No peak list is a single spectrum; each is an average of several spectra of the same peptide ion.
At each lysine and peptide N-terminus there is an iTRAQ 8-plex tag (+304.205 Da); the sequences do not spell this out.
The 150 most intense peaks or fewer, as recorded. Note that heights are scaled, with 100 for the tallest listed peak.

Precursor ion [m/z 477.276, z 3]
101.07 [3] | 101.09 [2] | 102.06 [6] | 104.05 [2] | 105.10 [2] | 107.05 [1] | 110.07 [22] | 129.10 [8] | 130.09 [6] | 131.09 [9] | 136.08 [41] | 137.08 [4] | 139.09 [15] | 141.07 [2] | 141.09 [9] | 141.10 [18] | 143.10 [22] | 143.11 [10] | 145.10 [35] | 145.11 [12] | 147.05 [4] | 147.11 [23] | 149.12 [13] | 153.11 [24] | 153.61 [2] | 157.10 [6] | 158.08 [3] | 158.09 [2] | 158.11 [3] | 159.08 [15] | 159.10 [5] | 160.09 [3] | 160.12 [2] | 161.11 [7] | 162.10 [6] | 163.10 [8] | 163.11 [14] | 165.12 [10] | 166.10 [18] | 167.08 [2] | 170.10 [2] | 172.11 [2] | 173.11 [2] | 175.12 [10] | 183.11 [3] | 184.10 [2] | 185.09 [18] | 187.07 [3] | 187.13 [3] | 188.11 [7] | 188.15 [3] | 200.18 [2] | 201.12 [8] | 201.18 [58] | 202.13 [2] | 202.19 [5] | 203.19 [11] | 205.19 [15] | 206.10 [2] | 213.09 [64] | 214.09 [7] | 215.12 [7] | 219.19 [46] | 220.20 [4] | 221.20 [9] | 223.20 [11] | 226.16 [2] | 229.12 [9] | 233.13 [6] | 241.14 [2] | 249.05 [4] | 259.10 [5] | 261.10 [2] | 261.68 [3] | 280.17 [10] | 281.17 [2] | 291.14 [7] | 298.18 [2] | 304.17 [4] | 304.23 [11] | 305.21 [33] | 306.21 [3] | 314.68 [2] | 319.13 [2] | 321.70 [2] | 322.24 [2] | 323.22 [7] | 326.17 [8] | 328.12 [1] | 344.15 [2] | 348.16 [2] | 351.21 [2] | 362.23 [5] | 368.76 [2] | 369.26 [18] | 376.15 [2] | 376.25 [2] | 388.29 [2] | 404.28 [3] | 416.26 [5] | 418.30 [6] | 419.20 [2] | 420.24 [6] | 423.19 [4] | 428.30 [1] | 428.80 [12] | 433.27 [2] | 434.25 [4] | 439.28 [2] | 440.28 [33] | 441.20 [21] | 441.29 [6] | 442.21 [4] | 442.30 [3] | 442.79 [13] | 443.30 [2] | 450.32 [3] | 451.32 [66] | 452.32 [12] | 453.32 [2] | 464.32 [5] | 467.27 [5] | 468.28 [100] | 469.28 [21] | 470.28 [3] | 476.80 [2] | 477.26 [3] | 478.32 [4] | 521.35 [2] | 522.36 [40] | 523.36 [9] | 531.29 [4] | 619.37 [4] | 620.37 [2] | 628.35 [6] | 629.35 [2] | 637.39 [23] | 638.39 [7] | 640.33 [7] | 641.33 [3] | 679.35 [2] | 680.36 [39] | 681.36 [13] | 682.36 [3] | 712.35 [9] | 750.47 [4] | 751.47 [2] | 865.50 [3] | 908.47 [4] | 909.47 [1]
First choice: YPDLDAK
P(correct): 99%
Runners-up: nothing close
Intensity explained: 37% | Bonds covered: 6 of 6 | Protein match: Aspartate--ammonia ligase (asnA, P00963) | Order not fixed by the main ion series: none
Peaks accounted for: y1 451.32, y1(2+) 226.16, y2 522.36, y2(2+) 261.68, y3 637.39, y4 750.47, y5 865.50, b1 468.28, b3 680.36, b5 908.47, y3-H2O 619.37, a1 440.28, int(PDL) 326.17, int(DLD) 344.15, int(PDLD) 441.20, imm. Y 136.08, whole tag 305.21, imm. Y M+1 137.08, whole tag M+1 306.21, a1 M+1 441.29, int(PDLD) M+1 442.21, a1 M+2 442.30, a1 M+3 443.30, y1 M+1 452.32, y1 M+2 453.32, b1 M+1 469.28, b1 M+2 470.28, y2 M+1 523.36, y3 M+1 638.39, b3 M+1 681.36, b3 M+2 682.36, y4 M+1 751.47, b5 M+1 909.47

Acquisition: This sample is of Escherichia coli origin. Frag. method: HCD.